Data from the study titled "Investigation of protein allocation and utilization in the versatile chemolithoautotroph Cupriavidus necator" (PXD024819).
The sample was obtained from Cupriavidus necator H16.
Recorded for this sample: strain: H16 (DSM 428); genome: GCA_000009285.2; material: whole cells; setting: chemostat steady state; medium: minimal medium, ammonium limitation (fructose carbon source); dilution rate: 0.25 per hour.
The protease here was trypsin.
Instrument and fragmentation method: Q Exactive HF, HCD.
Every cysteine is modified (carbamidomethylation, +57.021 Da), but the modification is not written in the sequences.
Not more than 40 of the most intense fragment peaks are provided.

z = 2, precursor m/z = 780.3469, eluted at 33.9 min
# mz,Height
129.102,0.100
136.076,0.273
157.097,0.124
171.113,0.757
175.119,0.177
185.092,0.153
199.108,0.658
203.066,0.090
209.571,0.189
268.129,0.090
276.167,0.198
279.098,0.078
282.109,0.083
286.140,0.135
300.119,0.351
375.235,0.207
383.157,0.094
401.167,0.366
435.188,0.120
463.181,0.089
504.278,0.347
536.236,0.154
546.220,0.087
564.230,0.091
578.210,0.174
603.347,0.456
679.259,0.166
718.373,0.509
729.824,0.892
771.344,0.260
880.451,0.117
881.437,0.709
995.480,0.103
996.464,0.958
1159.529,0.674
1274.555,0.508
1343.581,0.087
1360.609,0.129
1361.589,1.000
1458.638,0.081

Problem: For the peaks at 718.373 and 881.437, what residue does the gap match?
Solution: The distance between the peaks is 163.064, which fits the residue mass of tyrosine (Y), 163.063.

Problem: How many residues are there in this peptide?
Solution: 13 residues.

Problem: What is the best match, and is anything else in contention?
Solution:
1. TPSDYDYN[Deamidated]VEVTR (prob. 99%)

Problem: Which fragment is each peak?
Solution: y1 175.119; y2 276.167; y3 375.235; y4 504.278; y5 603.347; y6 718.373; y7 881.437; y8 996.464; y9 1159.529; y10 1274.555; y11 1361.589; y12 1458.638; y12++ 729.824; b2 199.108; b3 286.140; b4 401.167; b5 564.230; b6 679.259; y11-H2O 1343.581; b3-H2O 268.129; b4-H2O 383.157; b5-H2O 546.220; a2 171.113; a5 536.236; parent-H2O++ 771.344; internal PS-CO 157.097; internal PS 185.092; internal SD 203.066; internal DY 279.098; internal PSD-H2O 282.109; internal PSD 300.119; internal PSDY 463.181; internal PSDYD 578.210; immonium Y 136.076

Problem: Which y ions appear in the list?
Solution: y1, y2, y3, y4, y5, y6, y7, y8, y9, y10, y11 and y12.

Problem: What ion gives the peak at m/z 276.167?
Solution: The signal at m/z 276.167 is annotated y2: the last 2 residues (TR), charge 1+.

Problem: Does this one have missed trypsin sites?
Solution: Missed cleavages: none.

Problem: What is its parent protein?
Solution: Fructose-bisphosphate aldolase, chromosomal (cbbAC, Q59100), residues 114 to 126.